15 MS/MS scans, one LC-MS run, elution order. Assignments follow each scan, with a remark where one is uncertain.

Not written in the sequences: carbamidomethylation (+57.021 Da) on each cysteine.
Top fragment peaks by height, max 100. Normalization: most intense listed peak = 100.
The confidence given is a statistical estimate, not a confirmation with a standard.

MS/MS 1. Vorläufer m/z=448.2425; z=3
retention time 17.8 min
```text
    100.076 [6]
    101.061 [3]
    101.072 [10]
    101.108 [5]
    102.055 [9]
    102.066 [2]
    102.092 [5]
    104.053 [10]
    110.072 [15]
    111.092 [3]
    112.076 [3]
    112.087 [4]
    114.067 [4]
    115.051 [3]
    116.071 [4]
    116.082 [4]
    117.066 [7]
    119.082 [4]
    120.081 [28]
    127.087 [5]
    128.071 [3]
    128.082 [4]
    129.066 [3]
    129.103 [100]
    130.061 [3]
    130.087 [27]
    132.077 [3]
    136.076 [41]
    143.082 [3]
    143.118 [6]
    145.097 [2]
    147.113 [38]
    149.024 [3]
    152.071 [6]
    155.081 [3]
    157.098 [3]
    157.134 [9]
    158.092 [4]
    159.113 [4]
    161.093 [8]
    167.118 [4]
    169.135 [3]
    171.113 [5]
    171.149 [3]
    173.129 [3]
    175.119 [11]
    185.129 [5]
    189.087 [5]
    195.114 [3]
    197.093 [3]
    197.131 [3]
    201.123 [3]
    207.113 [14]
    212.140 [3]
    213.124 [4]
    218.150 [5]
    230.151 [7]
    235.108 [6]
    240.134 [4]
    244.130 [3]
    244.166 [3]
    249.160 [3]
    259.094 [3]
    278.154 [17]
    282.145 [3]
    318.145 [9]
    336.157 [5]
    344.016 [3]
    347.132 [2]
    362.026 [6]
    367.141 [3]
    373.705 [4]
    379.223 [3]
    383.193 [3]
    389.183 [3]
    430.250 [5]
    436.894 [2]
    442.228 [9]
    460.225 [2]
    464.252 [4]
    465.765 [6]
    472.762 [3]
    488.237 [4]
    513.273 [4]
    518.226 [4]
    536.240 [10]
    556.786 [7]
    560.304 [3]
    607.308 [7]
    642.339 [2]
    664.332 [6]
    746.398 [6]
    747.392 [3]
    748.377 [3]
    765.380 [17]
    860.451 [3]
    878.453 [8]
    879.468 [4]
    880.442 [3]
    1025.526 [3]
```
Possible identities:
1. KTSFLTKEEMK isolated at M+1 (prob. 0.99)
Chemical formula: C59H100N14O19S; Calculated monoisotopic mass: 1340.7010 Da; Explained intensity: 50%; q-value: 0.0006; Organism: Anaerostipes caccae; Observed mass: 1341.706 Da (M+1 peak)
Assigned peaks: 147.11 -> y1 +K, 278.15 -> y2 +M, 536.24 -> y4 +EE, 664.33 -> y5 +K, 765.38 -> y6 +T, 383.19 -> y6++, 878.45 -> y7 +L, 1025.53 -> y8 +F, 513.27 -> y8++, 556.79 -> y9++ +S, 607.31 -> y10++ +T, 230.15 -> b2 +KT, 464.25 -> b4 +SF, 129.10 -> y1-H2O, 130.09 -> y1-NH3, 389.18 -> y3-H2O, 518.23 -> y4-H2O, 860.45 -> y7-H2O, 212.14 -> b2-H2O, 213.12 -> b2-NH3, 560.30 -> b5-NH3, 101.11 -> a1, 442.23 -> precursor-NH3+++, 318.15 -> internal TSF-H2O, 336.16 -> internal TSF, 488.24 -> internal TKEE, 102.06 -> imm E, 104.05 -> imm M, 120.08 -> imm F

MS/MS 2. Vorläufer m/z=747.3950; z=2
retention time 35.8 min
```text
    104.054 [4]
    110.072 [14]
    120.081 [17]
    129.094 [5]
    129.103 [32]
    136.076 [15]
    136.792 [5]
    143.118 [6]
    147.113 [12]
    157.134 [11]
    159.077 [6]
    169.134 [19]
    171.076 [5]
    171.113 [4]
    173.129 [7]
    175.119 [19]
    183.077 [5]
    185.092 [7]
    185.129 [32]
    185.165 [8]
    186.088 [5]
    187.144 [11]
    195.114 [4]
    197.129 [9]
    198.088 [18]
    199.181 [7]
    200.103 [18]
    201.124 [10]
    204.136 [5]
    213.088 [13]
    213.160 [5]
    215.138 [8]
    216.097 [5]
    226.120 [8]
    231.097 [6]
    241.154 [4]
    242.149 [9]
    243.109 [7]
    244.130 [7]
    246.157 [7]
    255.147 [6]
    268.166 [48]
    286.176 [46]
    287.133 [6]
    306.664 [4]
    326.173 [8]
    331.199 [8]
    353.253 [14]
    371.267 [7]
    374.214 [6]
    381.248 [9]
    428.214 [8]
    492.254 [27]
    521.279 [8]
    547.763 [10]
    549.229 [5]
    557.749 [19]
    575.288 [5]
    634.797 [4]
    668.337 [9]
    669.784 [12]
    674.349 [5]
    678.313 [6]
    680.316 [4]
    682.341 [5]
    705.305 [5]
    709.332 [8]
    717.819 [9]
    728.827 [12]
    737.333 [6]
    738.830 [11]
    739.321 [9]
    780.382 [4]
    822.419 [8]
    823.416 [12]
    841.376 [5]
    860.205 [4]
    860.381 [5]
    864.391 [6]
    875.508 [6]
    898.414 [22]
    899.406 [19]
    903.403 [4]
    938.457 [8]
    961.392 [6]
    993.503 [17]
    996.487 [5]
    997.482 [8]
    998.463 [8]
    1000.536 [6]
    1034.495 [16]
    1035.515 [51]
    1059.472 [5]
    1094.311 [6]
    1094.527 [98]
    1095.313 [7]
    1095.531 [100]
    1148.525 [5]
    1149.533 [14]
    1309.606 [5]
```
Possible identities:
1. IATIPVGYADGYPR isolated at M+1 (prob. 0.99)
Chemical formula: C69H105N17O20; Calculated monoisotopic mass: 1491.7722 Da; Explained intensity: 38%; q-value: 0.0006; Organism: Anaerostipes caccae; Observed mass: 1492.775 Da (M+1 peak)
Assigned peaks: 175.12 -> y1 +R, 492.25 -> y4 +GYP, 678.31 -> y6 +AD, 841.38 -> y7 +Y, 898.41 -> y8 +G, 997.48 -> y9 +V, 1094.53 -> y10 +P, 547.76 -> y10++, 185.13 -> b2 +IA, 286.18 -> b3 +T, 255.15 -> y2-NH3, 268.17 -> b3-H2O, 381.25 -> b4-H2O, 157.13 -> a2, 136.08 -> imm Y, 1095.53 -> y10 isotope

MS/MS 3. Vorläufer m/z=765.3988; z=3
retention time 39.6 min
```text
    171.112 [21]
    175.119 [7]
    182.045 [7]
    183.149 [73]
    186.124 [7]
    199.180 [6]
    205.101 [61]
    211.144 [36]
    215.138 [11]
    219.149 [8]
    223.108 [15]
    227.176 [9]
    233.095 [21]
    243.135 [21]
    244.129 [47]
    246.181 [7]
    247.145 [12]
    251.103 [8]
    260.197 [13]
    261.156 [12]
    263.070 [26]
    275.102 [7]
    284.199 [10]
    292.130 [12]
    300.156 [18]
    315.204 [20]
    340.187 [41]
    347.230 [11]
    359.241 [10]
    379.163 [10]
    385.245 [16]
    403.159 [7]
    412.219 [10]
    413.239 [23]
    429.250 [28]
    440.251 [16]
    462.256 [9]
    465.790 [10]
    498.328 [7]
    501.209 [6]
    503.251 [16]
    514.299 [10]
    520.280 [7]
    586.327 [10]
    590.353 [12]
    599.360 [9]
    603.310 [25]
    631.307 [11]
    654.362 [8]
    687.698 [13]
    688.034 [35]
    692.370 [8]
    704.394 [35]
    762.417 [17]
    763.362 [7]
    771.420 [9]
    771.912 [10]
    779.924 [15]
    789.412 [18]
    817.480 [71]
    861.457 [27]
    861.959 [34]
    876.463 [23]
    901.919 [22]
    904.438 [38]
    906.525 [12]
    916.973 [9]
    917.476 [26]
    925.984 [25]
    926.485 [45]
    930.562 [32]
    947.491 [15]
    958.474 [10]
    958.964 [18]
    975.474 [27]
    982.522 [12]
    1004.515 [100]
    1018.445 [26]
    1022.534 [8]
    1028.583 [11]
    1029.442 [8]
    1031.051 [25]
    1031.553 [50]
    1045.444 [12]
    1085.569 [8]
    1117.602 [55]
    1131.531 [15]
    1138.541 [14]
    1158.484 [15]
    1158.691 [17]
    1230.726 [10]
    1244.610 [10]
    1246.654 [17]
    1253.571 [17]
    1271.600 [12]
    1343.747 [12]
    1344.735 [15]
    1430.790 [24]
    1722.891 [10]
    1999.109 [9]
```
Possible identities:
1. TMPIEYQSNADLIINKDTVK isolated at M+1 (prob. 0.99)
Chemical formula: C100H165N25O34S; Calculated monoisotopic mass: 2292.1671 Da; Explained intensity: 39%; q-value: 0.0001; Organism: Anaerostipes caccae; Observed mass: 2293.175 Da (M+1 peak)
Assigned peaks: 246.18 -> y2 +VK, 347.23 -> y3 +T, 462.26 -> y4 +D, 590.35 -> y5 +K, 704.39 -> y6 +N, 817.48 -> y7 +I, 930.56 -> y8 +I, 465.79 -> y8++, 1343.75 -> y12, 1430.79 -> y13 +S, 779.92 -> y14++ +Q, 861.46 -> y15++ +Y, 925.98 -> y16++ +E, 982.52 -> y17++ +I, 1031.05 -> y18++ +P, 687.70 -> y18+++, 233.10 -> b2 +TM, 771.42 -> y14-NH3++, 916.97 -> y16-H2O++, 917.48 -> y16-NH3++, 1022.53 -> y18-NH3++, 205.10 -> a2, 300.16 -> internal ADL, 340.19 -> internal PIE, 379.16 -> internal YQS, 413.24 -> internal ADLI, 503.25 -> internal PIEY, 631.31 -> internal PIEYQ, 688.03 -> y18+++ isotope, 861.96 -> y15++ isotope, 926.49 -> y16++ isotope, 1031.55 -> y18++ isotope

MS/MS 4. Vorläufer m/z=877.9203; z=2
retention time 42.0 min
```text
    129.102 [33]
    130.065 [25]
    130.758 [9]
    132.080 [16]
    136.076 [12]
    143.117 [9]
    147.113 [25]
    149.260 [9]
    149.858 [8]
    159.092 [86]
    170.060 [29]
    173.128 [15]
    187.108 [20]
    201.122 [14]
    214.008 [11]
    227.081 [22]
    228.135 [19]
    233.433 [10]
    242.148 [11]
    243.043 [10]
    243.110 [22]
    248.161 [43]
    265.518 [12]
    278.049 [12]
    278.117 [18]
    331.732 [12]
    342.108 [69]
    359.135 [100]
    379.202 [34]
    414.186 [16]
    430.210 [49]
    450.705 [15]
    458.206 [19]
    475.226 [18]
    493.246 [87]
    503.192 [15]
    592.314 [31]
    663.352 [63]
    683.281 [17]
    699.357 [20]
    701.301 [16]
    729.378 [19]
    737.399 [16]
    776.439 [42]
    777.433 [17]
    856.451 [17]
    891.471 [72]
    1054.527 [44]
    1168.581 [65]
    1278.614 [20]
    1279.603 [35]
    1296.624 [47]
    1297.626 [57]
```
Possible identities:
1. WGDVQNYDLAVNMTK isolated at M+1 (prob. 0.99)
Chemical formula: C77H116N20O25S; Calculated monoisotopic mass: 1752.8141 Da; Explained intensity: 68%; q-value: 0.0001; Organism: Anaerostipes caccae; Observed mass: 1753.826 Da (M+1 peak)
Assigned peaks: 147.11 -> y1 +K, 248.16 -> y2 +T, 379.20 -> y3 +M, 493.25 -> y4 +N, 592.31 -> y5 +V, 663.35 -> y6 +A, 776.44 -> y7 +L, 891.47 -> y8 +D, 1054.53 -> y9 +Y, 1168.58 -> y10 +N, 1296.62 -> y11 +Q, 359.14 -> b3 +WGD, 458.21 -> b4 +V, 129.10 -> y1-H2O, 1278.61 -> y11-H2O, 1279.60 -> y11-NH3, 683.28 -> b6-NH3, 430.21 -> a4, 228.14 -> internal VQ, 243.11 -> internal QN, 278.12 -> internal NY, 136.08 -> imm Y, 159.09 -> imm W, 1297.63 -> y11 isotope

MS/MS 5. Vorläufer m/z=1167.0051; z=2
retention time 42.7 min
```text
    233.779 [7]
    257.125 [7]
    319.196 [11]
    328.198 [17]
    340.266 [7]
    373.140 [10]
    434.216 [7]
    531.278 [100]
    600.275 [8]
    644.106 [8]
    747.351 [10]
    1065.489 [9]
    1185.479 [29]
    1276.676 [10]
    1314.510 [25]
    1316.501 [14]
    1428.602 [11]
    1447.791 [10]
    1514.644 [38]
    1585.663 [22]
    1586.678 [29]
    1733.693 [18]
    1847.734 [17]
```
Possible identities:
1. GAVGAEDFASLEDCYTDPDTAK isolated at M+1 (prob. 0.90)
Chemical formula: C98H146N24O40S; Calculated monoisotopic mass: 2330.9849 Da; Explained intensity: 68%; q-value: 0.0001; Organism: Anaerostipes caccae; Observed mass: 2331.996 Da (M+1 peak)
Assigned peaks: 319.20 -> y3 +TAK, 434.22 -> y4 +D, 531.28 -> y5 +P, 747.35 -> y7 +TD, 1185.48 -> y10 +DCY, 1314.51 -> y11 +E, 1514.64 -> y13 +SL, 1847.73 -> y16 +DFA, 1585.66 -> b15, 1586.68 -> b15 isotope

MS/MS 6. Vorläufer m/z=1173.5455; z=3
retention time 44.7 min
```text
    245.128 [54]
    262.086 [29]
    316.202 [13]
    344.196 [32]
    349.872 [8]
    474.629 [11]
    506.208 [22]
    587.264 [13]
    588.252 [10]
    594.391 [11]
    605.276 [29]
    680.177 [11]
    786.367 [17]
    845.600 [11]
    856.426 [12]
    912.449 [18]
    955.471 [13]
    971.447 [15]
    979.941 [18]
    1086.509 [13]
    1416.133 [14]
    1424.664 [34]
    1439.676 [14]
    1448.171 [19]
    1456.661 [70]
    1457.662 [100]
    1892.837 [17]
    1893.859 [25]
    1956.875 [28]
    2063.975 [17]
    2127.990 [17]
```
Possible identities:
1. TCPFVPGNASGMAVGLPEGQMGNSEVGHLNM[+15.9949]GAGR isolated at M+3 (prob. 0.20)
2. TCPFVPGN[+0.9840]ASGMAVGLPEGQM[+15.9949]GNSEVGHLNMGAGR isolated at M+2 (prob. 0.20)
3. TCPFVPGNASGMAVGLPEGQM[+15.9949]GNSEVGHLNMGAGR isolated at M+3 (prob. 0.10)
4. another sequence or form (prob. 0.50)
Observed mass: 3517.615 Da (M+3 peak)
Assigned peaks (best match): 1956.88 -> y19, 262.09 -> b2 +TC, 506.21 -> b4 +PF, 605.28 -> b5 +V, 1448.17 -> b29++, 587.26 -> b5-H2O, 344.20 -> internal PFV

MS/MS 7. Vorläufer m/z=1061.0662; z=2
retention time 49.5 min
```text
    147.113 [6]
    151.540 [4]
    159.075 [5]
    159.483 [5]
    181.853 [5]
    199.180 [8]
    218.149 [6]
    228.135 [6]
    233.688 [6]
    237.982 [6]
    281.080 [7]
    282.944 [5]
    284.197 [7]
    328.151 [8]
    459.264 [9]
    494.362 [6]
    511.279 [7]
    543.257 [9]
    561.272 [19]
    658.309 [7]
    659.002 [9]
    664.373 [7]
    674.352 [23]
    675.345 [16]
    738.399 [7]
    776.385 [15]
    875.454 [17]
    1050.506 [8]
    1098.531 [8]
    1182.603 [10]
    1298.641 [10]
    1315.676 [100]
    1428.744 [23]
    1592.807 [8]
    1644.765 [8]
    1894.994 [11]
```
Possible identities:
1. ILGTGSYLPETIVTNDDLAK isolated at M+1 (prob. 0.90)
Chemical formula: C94H154N22O33; Calculated monoisotopic mass: 2119.1049 Da; Explained intensity: 58%; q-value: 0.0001; Organism: Anaerostipes caccae; Observed mass: 2120.118 Da (M+1 peak)
Assigned peaks: 147.11 -> y1 +K, 218.15 -> y2 +A, 776.39 -> y7, 875.45 -> y8 +V, 1315.68 -> y12, 1428.74 -> y13 +L, 284.20 -> b3 +ILG, 658.31 -> y6-NH3, 1298.64 -> y12-NH3, 511.28 -> b6-H2O, 674.35 -> b7-H2O, 199.18 -> a2, 159.08 -> internal GT, 328.15 -> internal PET

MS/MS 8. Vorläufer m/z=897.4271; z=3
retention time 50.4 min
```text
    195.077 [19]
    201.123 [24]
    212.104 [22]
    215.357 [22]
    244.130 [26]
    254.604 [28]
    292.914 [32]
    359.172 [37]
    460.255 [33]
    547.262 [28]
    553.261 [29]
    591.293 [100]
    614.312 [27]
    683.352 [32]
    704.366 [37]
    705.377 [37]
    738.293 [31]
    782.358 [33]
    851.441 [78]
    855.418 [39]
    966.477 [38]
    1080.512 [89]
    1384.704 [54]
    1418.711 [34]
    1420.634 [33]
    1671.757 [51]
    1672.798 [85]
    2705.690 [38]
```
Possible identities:
1. NPFSLDSKEPTTEYNDFIMGEVR isolated at M+1 (prob. 0.90)
Chemical formula: C118H177N29O41S; Calculated monoisotopic mass: 2688.2377 Da; Explained intensity: 46%; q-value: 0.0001; Organism: Anaerostipes caccae; Observed mass: 2689.259 Da (M+1 peak)
Assigned peaks: 460.26 -> y4, 591.29 -> y5 +M, 704.37 -> y6 +I, 851.44 -> y7 +F, 966.48 -> y8 +D, 1080.51 -> y9 +N, 1671.76 -> y14, 212.10 -> b2 +NP, 359.17 -> b3 +F, 195.08 -> b2-NH3, 201.12 -> internal SL

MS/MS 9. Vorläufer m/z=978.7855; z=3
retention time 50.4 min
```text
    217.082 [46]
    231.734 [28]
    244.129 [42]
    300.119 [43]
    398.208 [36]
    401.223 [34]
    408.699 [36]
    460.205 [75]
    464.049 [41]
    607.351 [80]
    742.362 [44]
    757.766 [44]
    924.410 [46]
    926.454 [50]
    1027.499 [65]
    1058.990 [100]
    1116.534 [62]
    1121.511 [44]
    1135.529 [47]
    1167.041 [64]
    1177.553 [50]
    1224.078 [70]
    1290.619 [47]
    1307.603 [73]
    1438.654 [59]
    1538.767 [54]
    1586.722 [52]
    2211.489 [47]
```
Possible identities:
1. SEN[+0.9840]GVITDPFSLSPEHTIQDADDLM[+15.9949]GK isolated at M+1 (prob. 0.60)
2. another sequence or form (prob. 0.40)
Observed mass: 2933.335 Da (M+1 peak)
Assigned peaks: 1121.51 -> y10, 1058.99 -> y19++, 1167.04 -> y21++ +TD, 217.08 -> b2 +SE, 1027.50 -> b19++

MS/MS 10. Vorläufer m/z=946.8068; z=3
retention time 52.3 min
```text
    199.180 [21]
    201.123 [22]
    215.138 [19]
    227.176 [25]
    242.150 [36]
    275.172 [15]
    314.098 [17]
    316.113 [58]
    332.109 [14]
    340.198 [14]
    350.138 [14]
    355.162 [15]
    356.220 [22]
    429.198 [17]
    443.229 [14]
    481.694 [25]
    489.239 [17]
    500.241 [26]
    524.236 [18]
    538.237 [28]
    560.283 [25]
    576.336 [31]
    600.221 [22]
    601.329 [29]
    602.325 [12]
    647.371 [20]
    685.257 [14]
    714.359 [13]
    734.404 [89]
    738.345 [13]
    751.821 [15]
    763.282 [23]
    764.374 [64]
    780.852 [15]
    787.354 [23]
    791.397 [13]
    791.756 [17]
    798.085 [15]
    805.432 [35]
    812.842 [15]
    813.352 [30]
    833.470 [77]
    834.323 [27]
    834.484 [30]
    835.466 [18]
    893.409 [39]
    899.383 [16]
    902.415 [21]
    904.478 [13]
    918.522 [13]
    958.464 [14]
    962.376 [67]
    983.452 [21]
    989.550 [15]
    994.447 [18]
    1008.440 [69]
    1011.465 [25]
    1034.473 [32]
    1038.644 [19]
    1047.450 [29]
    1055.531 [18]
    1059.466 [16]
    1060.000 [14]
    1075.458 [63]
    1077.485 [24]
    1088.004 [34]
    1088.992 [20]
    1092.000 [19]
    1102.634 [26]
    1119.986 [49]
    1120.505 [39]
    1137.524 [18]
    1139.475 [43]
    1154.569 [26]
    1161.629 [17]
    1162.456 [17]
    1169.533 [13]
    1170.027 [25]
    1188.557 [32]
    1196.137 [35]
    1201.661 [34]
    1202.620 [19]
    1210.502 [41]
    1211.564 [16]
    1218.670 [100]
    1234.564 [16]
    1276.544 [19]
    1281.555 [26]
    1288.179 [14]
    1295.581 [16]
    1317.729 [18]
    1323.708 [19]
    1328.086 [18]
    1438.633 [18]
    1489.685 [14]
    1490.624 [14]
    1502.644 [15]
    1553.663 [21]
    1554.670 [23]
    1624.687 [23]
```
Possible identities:
1. SNNHM[+15.9949]YAQIIDDTVGNTLVSASTLQK isolated at M+2 (prob. 0.90)
2. SNNH[+15.9949]MYAQIIDDTVGNTLVSASTLQK isolated at M+2 (prob. 0.05)
The doubt is over which residue is modified.
Chemical formula: C119H194N34O44S; Calculated monoisotopic mass: 2835.3709 Da; Explained intensity: 31%; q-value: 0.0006; Organism: Anaerostipes caccae; Observed mass: 2837.399 Da (M+2 peak)
Assigned peaks (best match): 275.17 -> y2 +QK, 576.34 -> y5 +STL, 647.37 -> y6 +A, 734.40 -> y7 +S, 833.47 -> y8 +V, 1161.63 -> y11 +NTL, 1218.67 -> y12 +G, 1317.73 -> y13 +V, 600.22 -> b5, 763.28 -> b6 +Y, 834.32 -> b7 +A, 962.38 -> b8 +Q, 481.69 -> b8++, 1075.46 -> b9 +I, 538.24 -> b9++, 1188.56 -> b10 +I, 1201.66 -> y12-NH3, 601.33 -> y12-NH3++, 1011.47 -> b9-CH4SO, 1502.64 -> b13-NH3, 751.82 -> b13-NH3++, 314.10 -> internal DDT-H2O, 332.11 -> internal DDT

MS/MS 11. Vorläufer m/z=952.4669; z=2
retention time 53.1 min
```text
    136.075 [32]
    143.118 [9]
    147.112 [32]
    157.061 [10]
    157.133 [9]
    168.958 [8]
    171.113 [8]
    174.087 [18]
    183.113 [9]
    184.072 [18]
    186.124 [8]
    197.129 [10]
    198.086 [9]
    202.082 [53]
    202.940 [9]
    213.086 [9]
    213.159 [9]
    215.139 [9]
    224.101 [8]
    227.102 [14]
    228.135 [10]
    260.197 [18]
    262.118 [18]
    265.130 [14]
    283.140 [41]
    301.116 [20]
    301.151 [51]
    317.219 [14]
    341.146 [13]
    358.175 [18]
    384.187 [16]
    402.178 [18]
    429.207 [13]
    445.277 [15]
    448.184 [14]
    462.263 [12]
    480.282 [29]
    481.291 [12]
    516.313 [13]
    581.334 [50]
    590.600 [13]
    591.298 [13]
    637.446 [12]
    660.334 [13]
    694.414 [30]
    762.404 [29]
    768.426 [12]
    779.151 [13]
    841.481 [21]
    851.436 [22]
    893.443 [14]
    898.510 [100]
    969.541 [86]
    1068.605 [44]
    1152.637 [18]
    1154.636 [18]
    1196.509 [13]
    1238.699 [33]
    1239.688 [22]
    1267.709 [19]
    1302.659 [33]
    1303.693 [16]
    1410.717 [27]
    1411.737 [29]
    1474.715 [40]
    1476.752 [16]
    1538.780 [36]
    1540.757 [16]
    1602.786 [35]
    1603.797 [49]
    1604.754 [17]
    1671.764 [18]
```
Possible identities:
1. NSVGAGDSM[+15.9949]VAGFLTGYLK isolated at M+1 (prob. 0.99)
Chemical formula: C83H131N21O28S; Calculated monoisotopic mass: 1901.9193 Da; Explained intensity: 60%; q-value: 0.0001; Organism: Anaerostipes caccae; Observed mass: 1902.919 Da (M+1 peak)
Assigned peaks: 147.11 -> y1 +K, 260.20 -> y2 +L, 480.28 -> y4 +GY, 581.33 -> y5 +T, 694.41 -> y6 +L, 841.48 -> y7 +F, 898.51 -> y8 +G, 969.54 -> y9 +A, 1068.61 -> y10 +V, 1302.66 -> y12 +SM[+15.9949], 1474.72 -> y14 +GD, 1602.79 -> y16 +GA, 851.44 -> y17++ +V, 202.08 -> b2 +NS, 301.15 -> b3 +V, 358.18 -> b4 +G, 429.21 -> b5 +A, 1538.78 -> y16-CH4SO, 184.07 -> b2-H2O, 283.14 -> b3-H2O, 341.15 -> b4-NH3, 174.09 -> a2, 143.12 -> internal VA-CO, 171.11 -> internal VA, 197.13 -> internal LT-H2O, 215.14 -> internal LT, 228.14 -> internal VGA, 301.12 -> internal GAGD, 136.08 -> imm Y, 1603.80 -> y16 isotope

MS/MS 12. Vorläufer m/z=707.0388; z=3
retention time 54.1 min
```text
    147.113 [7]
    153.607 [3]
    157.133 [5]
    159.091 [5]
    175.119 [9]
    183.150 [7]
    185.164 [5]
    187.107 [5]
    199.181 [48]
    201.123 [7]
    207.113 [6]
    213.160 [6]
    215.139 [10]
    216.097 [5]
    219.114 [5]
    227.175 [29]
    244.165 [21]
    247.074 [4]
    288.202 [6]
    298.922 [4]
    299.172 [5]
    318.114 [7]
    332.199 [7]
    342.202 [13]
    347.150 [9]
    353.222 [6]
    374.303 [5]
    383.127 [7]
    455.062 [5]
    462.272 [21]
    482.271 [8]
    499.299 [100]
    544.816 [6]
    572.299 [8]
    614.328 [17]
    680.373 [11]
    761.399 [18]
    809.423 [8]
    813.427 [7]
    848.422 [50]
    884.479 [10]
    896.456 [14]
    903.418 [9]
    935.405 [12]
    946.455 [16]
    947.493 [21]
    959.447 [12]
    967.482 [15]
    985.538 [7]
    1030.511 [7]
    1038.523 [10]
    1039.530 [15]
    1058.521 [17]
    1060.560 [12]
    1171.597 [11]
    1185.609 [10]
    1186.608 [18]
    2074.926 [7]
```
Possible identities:
1. LIDMAN[+0.9840]GKDVLVSFDPNLR isolated at M+1 (prob. 0.90)
Chemical formula: C93H152N24O30S; Calculated monoisotopic mass: 2117.0827 Da; Explained intensity: 56%; Organism: Anaerostipes caccae; Observed mass: 2118.095 Da (M+1 peak)
Assigned peaks: 175.12 -> y1 +R, 288.20 -> y2 +L, 499.30 -> y4 +PN, 614.33 -> y5 +D, 761.40 -> y6 +F, 848.42 -> y7 +S, 947.49 -> y8 +V, 1060.56 -> y9 +L, 946.46 -> y17++, 227.18 -> b2 +LI, 342.20 -> b3 +D, 959.45 -> b9, 1058.52 -> b10 +V, 1171.60 -> b11 +L, 482.27 -> y4-NH3, 199.18 -> a2, 185.16 -> internal VL-CO, 187.11 -> internal VS, 213.16 -> internal VL, 247.07 -> internal DM, 318.11 -> internal DMA

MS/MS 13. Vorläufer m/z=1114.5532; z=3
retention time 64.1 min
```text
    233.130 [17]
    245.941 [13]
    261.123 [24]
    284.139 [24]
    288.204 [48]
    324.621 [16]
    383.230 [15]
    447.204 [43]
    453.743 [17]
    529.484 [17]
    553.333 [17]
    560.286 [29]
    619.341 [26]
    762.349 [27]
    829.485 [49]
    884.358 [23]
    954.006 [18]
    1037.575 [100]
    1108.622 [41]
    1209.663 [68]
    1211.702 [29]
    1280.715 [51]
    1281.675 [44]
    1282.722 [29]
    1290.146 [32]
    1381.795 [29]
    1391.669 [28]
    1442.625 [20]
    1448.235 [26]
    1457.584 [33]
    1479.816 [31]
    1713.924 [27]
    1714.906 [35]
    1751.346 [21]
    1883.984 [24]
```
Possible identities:
1. YPWISDPNPSYHGISFAQATAPAAFVTYIR isolated at M+1 (prob. 0.55)
2. YPWISDPN[+0.9840]PSYHGISFAQATAPAAFVTYIR (prob. 0.30)
A deamidated peptide is hard to tell from a heavier isotope of the unmodified one.
Organism: Pseudoramibacter alactolyticus; Observed mass: 3340.638 Da (M+1 peak)
Assigned peaks (best match): 288.20 -> y2 +IR, 1037.58 -> y9, 1108.62 -> y10 +A, 1209.66 -> y11 +T, 1280.72 -> y12 +A, 1479.82 -> y14 +AQ, 1713.92 -> y16 +SF, 1883.98 -> y18 +GI, 1290.15 -> y24++, 261.12 -> b2 +YP, 447.20 -> b3 +W, 560.29 -> b4 +I, 762.35 -> b6 +SD, 233.13 -> a2, 284.14 -> internal PW

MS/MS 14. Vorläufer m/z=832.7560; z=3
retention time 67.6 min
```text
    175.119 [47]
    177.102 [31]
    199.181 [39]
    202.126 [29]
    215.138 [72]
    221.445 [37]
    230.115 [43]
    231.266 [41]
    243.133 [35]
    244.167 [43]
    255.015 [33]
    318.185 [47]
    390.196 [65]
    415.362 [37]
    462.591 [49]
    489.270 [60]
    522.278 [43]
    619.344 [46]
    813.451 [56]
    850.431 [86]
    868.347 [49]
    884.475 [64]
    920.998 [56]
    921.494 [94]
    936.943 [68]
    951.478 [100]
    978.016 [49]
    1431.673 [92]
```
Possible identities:
1. GFIADLLHNTGYEITFVDVNEK isolated at M+1 (prob. 0.90)
Chemical formula: C114H171N27O36; Calculated monoisotopic mass: 2494.2380 Da; Explained intensity: 32%; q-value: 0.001; Organism: Anaerostipes caccae; Observed mass: 2495.246 Da (M+1 peak)
Assigned peaks: 390.20 -> y3 +NEK, 489.27 -> y4 +V, 850.43 -> y7 +FVD, 951.48 -> y8 +T, 318.19 -> b3 +GFI, 1431.67 -> b13, 177.10 -> a2

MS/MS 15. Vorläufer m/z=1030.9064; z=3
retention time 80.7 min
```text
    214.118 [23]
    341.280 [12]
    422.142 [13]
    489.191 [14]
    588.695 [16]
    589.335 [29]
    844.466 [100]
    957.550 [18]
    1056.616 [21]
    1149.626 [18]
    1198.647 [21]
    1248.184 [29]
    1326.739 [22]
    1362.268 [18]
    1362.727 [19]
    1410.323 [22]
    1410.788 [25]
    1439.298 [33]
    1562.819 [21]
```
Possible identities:
1. NVGPAGVVVAVIREDLITDDVLPGTPTMLK isolated at M+1 (prob. 0.60)
2. another sequence or form (prob. 0.40)
Observed mass: 3089.697 Da (M+1 peak)
Assigned peaks: 589.34 -> y5, 844.47 -> y8 +PGT, 957.55 -> y9 +L, 1056.62 -> y10 +V, 1198.65 -> y22++, 1248.18 -> y23++ +V, 214.12 -> b2 +NV

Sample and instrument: The study covers Anaerostipes caccae and Pseudoramibacter alactolyticus. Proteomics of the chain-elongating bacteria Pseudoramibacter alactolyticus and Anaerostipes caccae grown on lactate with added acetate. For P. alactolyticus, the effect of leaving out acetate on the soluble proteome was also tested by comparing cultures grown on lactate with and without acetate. The sample: material: cells; time: mid-exponential phase. Proteins were proteolysed with trypsin. Instrument and fragmentation method: Q Exactive, HCD.